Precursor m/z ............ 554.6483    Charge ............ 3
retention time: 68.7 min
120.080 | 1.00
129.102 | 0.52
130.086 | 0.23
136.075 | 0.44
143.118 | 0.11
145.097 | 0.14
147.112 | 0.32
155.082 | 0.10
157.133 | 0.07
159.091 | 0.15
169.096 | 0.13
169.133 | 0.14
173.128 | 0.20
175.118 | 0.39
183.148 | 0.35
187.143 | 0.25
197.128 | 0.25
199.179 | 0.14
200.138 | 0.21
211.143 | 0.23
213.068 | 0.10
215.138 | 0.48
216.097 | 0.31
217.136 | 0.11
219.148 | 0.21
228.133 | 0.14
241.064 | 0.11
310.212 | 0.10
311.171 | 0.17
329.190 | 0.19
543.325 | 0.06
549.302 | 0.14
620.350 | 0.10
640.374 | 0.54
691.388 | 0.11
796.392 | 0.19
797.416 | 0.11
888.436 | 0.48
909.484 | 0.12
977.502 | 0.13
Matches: {"LPPQSC(cam)LLLPATPVR": "fairly high"}
Modified residues: carbamidomethylation on C6
Neutral mass: 1660.923 Da
Stretches of unproven order: L1-P2, P3-L7, A11-V14
Peaks accounted for:
120.080 | 1.00 = ?
129.102 | 0.52 = ?
130.086 | 0.23 = ?
136.075 | 0.44 = ?
143.118 | 0.11 = ?
145.097 | 0.14 = ?
147.112 | 0.32 = ?
155.082 | 0.10 = ?
157.133 | 0.07 = ?
159.091 | 0.15 = ?
169.096 | 0.13 = ?
169.133 | 0.14 = ?
173.128 | 0.20 = ?
175.118 | 0.39 = y1
183.148 | 0.35 = a2
187.143 | 0.25 = ?
197.128 | 0.25 = ?
199.179 | 0.14 = ?
200.138 | 0.21 = ?
211.143 | 0.23 = b2
213.068 | 0.10 = ?
215.138 | 0.48 = ?
216.097 | 0.31 = ?
217.136 | 0.11 = ?
219.148 | 0.21 = ?
228.133 | 0.14 = y4-NH3++
241.064 | 0.11 = ?
310.212 | 0.10 = ?
311.171 | 0.17 = ?
329.190 | 0.19 = ?
543.325 | 0.06 = y5
549.302 | 0.14 = ?
620.350 | 0.10 = ?
640.374 | 0.54 = y6
691.388 | 0.11 = ?
796.392 | 0.19 = b7
797.416 | 0.11 = ?
888.436 | 0.48 = ?
909.484 | 0.12 = b8
977.502 | 0.13 = ?

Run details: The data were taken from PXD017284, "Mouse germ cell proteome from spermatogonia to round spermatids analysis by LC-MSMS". The analysed material came from Mus musculus. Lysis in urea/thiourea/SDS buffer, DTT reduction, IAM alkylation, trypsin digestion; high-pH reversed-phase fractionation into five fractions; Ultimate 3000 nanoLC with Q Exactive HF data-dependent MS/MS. Sample conditions: material: male germ cells; fraction: fraction 5. enzyme=trypsin. MS instrument: Q Exactive HF | fragmentation: HCD.